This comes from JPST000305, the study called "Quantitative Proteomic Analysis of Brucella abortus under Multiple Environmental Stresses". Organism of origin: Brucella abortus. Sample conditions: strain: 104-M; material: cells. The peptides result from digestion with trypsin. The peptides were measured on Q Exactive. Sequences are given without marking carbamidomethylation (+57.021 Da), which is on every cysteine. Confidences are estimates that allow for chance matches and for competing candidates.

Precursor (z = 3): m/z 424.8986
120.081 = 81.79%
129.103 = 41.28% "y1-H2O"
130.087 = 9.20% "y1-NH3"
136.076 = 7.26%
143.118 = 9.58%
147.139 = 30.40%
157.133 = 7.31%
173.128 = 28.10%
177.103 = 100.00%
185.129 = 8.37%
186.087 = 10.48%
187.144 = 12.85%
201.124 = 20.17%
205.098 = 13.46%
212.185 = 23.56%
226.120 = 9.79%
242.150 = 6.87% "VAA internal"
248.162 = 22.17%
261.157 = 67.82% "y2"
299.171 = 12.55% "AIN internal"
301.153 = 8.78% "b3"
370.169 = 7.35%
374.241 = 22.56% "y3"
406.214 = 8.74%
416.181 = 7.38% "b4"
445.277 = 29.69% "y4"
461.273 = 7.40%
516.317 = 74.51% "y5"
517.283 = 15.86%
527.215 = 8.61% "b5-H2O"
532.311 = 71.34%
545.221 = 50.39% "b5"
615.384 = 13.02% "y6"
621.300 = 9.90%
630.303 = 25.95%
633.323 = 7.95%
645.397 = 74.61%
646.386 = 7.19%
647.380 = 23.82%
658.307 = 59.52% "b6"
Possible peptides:
1. KGDDELVAAINK | 0.99
PTMs: none; Molecular formula: C54H93N15O20; Bonds covered: 8 of 11; Protein match: FliY, amino acid ABC transporter, periplasmic amino acid-binding protein (fliY, Q578H0); Position in protein: 221-232; Species: Brucella abortus